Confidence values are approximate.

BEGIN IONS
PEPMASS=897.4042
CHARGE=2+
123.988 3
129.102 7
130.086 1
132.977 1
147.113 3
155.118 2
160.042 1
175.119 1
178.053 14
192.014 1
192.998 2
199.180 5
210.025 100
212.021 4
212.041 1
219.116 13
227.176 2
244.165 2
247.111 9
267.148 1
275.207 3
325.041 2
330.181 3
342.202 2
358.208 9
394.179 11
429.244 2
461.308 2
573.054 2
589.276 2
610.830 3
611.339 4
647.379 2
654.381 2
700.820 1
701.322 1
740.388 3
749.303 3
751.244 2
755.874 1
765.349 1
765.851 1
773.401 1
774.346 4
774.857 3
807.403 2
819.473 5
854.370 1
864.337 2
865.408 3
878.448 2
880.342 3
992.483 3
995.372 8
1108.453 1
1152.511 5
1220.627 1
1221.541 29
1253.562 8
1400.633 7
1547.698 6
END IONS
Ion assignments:
147.11,y1
275.21,y2
461.31,y4
647.38,y6
807.40,y7
878.45,y8
992.48,y9
1152.51,y10
1253.56,y11
1400.63,y12
700.82,y12^2+
1547.70,y13
774.35,y13^2+
247.11,b2
394.18,b3
129.10,y1-18
130.09,y1-17
765.35,y13-18^2+
330.18,b3-64
219.12,a2
865.41,parent-64^2+
701.32,y12^2+ isotope
765.85,y13-18^2+ isotope
774.86,y13^2+ isotope
Peptide candidates: {"M[+15.9949]VFFTC[+57.0215]NAC[+57.0215]GESVKK": "99%"}
Calculated mass: 1792.7946 Da | Precursor error: -0.4 ppm | Matched intensity: 31% | Taxon: Mus musculus | Order taken from the database: M1-V2, G10-E11, S12-V13

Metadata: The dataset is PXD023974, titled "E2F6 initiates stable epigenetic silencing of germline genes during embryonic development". The sample originates from Mus musculus. Recorded for this sample: strain: E14TG2a embryonic stem cells; material: nuclear extract; genotype: 3xHA-E2F6 expressing; treatment: anti-HA immunoprecipitation. MS used: Q Exactive Plus.